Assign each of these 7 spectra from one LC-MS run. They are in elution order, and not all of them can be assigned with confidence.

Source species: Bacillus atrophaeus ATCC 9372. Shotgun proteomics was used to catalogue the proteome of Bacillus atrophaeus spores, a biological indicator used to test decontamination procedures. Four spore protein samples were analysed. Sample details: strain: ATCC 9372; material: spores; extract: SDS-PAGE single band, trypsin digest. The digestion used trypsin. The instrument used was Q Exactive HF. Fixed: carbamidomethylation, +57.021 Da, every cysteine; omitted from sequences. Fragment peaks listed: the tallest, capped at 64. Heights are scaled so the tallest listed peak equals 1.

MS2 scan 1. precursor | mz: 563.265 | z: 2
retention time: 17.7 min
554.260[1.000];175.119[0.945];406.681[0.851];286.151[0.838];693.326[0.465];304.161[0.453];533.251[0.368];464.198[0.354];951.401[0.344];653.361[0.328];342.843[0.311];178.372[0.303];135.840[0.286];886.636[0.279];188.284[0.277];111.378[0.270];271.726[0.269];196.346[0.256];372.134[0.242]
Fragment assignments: no assignments
Call: no reliable match

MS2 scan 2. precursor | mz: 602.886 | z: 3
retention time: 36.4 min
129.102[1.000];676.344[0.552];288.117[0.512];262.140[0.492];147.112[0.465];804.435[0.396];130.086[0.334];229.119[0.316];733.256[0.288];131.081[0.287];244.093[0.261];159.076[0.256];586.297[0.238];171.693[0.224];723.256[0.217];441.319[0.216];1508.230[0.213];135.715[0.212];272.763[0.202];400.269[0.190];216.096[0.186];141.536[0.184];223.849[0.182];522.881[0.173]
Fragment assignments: no assignments
Call: none found

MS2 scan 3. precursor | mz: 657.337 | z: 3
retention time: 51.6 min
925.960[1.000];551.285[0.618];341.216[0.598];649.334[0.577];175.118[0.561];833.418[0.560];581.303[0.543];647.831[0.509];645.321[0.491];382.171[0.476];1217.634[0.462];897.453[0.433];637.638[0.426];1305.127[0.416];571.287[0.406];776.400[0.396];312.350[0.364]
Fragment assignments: no assignments
Call: not identified

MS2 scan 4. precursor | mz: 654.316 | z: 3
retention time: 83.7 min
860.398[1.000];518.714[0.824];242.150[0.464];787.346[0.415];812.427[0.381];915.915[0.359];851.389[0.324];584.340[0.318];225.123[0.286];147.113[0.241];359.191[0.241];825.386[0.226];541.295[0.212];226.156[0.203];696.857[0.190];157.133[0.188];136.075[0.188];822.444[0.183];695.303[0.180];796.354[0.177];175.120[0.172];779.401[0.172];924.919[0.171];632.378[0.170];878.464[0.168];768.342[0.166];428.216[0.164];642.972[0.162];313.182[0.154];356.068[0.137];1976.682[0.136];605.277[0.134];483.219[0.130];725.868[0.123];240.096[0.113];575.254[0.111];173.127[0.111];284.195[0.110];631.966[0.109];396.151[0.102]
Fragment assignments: no assignments
Call: none found

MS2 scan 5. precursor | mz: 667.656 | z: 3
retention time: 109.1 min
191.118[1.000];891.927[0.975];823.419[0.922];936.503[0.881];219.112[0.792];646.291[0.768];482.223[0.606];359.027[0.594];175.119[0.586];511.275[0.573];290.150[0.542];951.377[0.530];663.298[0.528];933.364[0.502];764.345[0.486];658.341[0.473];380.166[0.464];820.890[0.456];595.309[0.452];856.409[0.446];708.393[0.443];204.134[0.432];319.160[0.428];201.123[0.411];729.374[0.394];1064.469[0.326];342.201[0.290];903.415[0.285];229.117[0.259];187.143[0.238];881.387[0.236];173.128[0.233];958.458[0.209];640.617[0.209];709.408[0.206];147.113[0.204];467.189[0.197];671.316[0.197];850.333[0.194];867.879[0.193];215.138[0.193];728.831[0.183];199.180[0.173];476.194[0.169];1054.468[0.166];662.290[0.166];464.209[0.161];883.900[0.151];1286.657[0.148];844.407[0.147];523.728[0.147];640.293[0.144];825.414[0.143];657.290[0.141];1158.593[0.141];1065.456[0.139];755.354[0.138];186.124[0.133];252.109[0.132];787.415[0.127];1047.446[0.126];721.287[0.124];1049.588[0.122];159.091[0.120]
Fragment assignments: no assignments
Call: none found

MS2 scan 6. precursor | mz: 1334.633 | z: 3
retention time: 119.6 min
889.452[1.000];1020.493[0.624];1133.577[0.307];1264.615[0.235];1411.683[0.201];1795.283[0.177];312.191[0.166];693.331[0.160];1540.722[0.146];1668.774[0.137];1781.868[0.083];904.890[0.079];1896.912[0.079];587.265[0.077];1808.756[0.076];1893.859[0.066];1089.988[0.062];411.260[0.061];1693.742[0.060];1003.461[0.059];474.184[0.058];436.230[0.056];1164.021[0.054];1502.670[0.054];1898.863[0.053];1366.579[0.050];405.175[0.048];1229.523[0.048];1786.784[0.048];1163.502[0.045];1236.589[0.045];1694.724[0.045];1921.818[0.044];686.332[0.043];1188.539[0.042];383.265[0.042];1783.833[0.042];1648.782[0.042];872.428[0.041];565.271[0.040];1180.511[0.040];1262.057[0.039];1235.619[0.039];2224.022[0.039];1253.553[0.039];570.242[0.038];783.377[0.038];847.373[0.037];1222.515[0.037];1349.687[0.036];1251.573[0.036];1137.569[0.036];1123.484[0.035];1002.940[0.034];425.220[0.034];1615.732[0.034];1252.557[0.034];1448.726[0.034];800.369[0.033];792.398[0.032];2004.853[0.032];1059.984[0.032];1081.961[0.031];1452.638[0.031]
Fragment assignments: no assignments
Call: no reliable match
Seems to contain ions of: TLPVPMMNIVNGGEHADNNVDIQEFMIMPVGAENFR [z=3] - b3 312.191, b4 411.260, y3 436.230, y4 565.271, y6 693.331, y7 792.398, y8 889.452, y9 1020.493, y10 1133.577, y11 1264.615, y12 1411.683, y13 1540.722, y15 1781.868

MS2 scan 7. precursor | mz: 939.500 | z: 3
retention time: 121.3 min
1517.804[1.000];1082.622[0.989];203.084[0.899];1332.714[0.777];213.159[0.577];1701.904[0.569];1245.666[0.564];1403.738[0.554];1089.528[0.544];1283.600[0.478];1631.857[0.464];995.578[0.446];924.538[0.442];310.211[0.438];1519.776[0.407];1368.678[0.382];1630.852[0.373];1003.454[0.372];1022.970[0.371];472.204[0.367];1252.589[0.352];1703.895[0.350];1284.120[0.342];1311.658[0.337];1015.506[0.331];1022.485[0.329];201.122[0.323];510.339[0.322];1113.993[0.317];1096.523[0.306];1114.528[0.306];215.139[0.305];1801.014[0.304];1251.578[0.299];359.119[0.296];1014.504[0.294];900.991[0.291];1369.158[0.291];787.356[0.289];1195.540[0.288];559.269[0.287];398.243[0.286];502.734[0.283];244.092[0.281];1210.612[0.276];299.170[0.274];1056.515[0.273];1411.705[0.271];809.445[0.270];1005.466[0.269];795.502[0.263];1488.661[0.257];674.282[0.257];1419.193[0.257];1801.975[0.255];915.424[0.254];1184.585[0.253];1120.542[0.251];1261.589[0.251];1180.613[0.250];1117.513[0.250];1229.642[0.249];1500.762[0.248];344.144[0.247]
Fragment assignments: no assignments
Call: unidentified